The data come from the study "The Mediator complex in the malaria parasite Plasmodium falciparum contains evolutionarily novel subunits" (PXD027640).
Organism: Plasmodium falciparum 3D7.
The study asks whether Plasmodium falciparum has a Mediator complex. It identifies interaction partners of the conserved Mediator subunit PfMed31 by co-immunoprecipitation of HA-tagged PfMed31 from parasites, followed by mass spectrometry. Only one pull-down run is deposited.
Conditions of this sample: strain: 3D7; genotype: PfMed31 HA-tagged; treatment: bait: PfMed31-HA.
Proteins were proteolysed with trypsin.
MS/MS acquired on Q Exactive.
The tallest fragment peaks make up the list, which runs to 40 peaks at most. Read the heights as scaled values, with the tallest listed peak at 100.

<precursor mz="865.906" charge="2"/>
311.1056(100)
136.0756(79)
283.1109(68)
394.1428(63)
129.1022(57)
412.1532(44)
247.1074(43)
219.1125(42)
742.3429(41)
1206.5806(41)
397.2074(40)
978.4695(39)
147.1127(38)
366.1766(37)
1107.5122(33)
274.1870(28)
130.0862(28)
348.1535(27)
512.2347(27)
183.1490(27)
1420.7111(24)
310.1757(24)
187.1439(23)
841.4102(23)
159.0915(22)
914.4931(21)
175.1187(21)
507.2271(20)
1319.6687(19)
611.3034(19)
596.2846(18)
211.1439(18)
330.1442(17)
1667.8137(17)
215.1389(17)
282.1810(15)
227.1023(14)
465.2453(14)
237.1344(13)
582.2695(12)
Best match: M[+15.9949]YTIVEHVMVDSYK (very high)
Modified residues: oxidation on M1 | Calculated monoisotopic mass: 1729.8055 Da | Backbone bonds with an ion: 12 of 13 | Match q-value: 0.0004 | Species: Plasmodium falciparum | Precursor neutral mass: 1729.797 Da
Assigned peaks: 129.1022 = y1-H2O, 130.0862 = y1-NH3, 136.0756 = imm(Y), 147.1127 = y1, 187.1439 = internal TI-CO, 215.1389 = internal TI, 237.1344 = internal HV, 247.1074 = b2-CH4SO, 283.1109 = a2, 310.1757 = y2, 311.1056 = b2, 348.1535 = b3-CH4SO, 366.1766 = internal VEH, 394.1428 = b3-H2O, 397.2074 = y3, 412.1532 = b3, 465.2453 = internal VEHV, 507.2271 = b4-H2O, 512.2347 = y4, 611.3034 = y5, 742.3429 = y6, 841.4102 = y7, 978.4695 = y8, 1107.5122 = y9, 1206.5806 = y10, 1319.6687 = y11, 1420.7111 = y12